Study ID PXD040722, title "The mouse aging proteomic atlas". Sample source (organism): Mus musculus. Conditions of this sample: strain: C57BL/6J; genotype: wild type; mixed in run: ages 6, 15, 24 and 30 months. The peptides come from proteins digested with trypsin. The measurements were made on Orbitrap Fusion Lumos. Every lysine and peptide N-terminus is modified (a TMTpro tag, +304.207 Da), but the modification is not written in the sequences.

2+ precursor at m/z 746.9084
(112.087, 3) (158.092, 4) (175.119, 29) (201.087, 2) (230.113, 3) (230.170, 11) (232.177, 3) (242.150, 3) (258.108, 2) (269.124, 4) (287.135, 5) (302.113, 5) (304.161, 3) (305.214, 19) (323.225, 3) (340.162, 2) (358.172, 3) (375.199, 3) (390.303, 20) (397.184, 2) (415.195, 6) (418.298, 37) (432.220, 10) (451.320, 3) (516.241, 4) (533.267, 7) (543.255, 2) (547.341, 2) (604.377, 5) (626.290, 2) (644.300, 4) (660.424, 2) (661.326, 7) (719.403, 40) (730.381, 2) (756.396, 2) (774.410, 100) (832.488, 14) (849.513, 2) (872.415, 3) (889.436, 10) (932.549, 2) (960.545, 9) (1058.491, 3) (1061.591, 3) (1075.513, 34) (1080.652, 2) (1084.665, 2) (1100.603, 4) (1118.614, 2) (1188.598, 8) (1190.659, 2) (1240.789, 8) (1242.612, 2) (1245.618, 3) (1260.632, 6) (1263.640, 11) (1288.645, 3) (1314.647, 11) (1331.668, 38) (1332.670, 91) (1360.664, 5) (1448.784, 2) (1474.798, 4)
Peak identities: 112.087 is Imm-R-NH3, 158.092 is y1-NH3, 175.119 is y1, 201.087 is internal-AE, 230.113 is internal-QT, 242.150 is internal-LQ, 258.108 is internal-GAE, 287.135 is y2-NH3, 302.113 is internal-WD, 304.161 is y2, 305.214 is cleaved tag, 358.172 is y3-NH3, 375.199 is y3, 390.303 is a1, 415.195 is y4-NH3, 418.298 is b1, 432.220 is y4, 516.241 is y5-NH3, 533.267 is y5, 543.255 is internal-WDLQ, 604.377 is b2, 644.300 is y6-NH3, 661.326 is y6, 719.403 is b3, 756.396 is y7-H2O, 774.410 is y7, 832.488 is b4, 872.415 is y8-NH3, 889.436 is y8, 932.549 is a5, 960.545 is b5, 1058.491 is y9-NH3, 1061.591 is b6, 1075.513 is y9, 1100.603 is b7-H2O, 1118.614 is b7
ID: IWDLQTGAER
Estimated confidence: almost certain
Close rivals: nothing close
Formula: C60[13C]7H106N16[15N]2O20
Monoisotopic mass: 1491.8006 Da
Bonds covered: 9 of 9
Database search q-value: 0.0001
Source protein: Coronin-7 (Coro7, Q9D2V7)
Species: Mus musculus
Residues whose order the peaks leave open: none